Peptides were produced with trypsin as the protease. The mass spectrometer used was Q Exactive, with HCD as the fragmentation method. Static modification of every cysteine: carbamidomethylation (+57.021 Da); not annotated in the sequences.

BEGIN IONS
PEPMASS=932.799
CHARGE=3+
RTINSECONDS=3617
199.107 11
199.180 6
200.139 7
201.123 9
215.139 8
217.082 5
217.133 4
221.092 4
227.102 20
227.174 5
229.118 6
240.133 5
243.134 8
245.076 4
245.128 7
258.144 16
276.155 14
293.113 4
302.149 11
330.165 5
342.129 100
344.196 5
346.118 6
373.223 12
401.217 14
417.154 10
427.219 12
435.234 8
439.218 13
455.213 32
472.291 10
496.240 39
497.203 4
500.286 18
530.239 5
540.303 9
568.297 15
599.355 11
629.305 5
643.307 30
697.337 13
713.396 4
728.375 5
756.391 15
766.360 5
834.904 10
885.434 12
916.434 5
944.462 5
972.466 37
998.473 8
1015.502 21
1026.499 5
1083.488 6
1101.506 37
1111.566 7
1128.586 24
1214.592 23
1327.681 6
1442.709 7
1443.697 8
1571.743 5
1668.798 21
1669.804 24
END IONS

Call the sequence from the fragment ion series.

Precursor (3+) at m/z 932.799: neutral mass 2795.375 Da.

The y-ion series, read from the C-terminus, with a start of 19.018 (water plus a proton):
y2 276.155: +257.137 = a gap, perhaps E + K, or R + T
y3 439.218: +163.063 = Y
y4 496.240: +57.022 = G
y5 643.307: +147.067 = F
y6 756.391: +113.084 = L/I
y7 885.434: +129.043 = E
y8 972.466: +87.032 = S
y9 1101.506: +129.040 = E
y10 1214.592: +113.086 = L/I
y11 1327.681: +113.089 = L/I
y12 1442.709: +115.028 = D
y13 1571.743: +129.034 = E
y14 1668.798: +97.055 = P
Whole peptide (MH+) minus the last y ion: 1127.58 = a gap that this step does not resolve

b ions in order from the N-terminus, measured from a proton (1.007):
b ion 302.149: +301.142 = a gap that this step does not resolve
b ion 401.217: +99.068 = V
b ion 500.286: +99.069 = V
b ion 599.355: +99.069 = V
b ion 713.396: +114.041 = N
b ion 944.462: +231.066 = a gap, perhaps A + C(+57.02)
b ion 1015.502: +71.040 = A
b ion 1128.586: +113.084 = L/I

These singly charged ions give only part of the sequence: {301.142}VVVN{231.066}ALPEDLLESELFGY{257.137}. Each L may be isoleucine.

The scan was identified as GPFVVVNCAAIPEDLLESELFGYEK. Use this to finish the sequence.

Gap 301.142 -> GPF (301.143)
Gap 231.066 -> C(cam)A (231.068)
Gap 257.137 -> EK (257.138)
The peptide's calculated mass is 2795.373 Da.

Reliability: 0.99
Annotated peaks: 199.107 int(PE-CO), 199.180 int(LL-CO), 201.123 int(DL-CO), 215.139 int(LE-CO), 217.082 int(ES), 217.133 int(PF-CO), 221.092 int(GY), 227.102 int(PE), 227.174 int(LL), 229.118 int(DL), 243.134 int(LE), 245.076 int(ED), 245.128 int(PF), 258.144 y2-H2O, 276.155 y2, 293.113 int(YE), 302.149 b3, 330.165 int(LES), 342.129 int(PED), 344.196 int(PFV), 346.118 int(NCA), 373.223 a4, 401.217 b4, 417.154 int(NCAA), 439.218 y3, 455.213 int(IPED), 472.291 a5, 496.240 y4, 497.203 int(FGYE), 500.286 b5, 568.297 int(PEDLL), 599.355 b6, 643.307 y5, 697.337 int(PEDLLE), 713.396 b7, 756.391 y6, 834.904 y14++, 885.434 y7, 944.462 b9, 972.466 y8, 998.473 b10-NH3, 1015.502 b10, 1083.488 y9-H2O, 1101.506 y9, 1111.566 b11-NH3, 1128.586 b11, 1214.592 y10, 1327.681 y11, 1442.709 y12, 1571.743 y13, 1668.798 y14, 1669.804 y14 M+1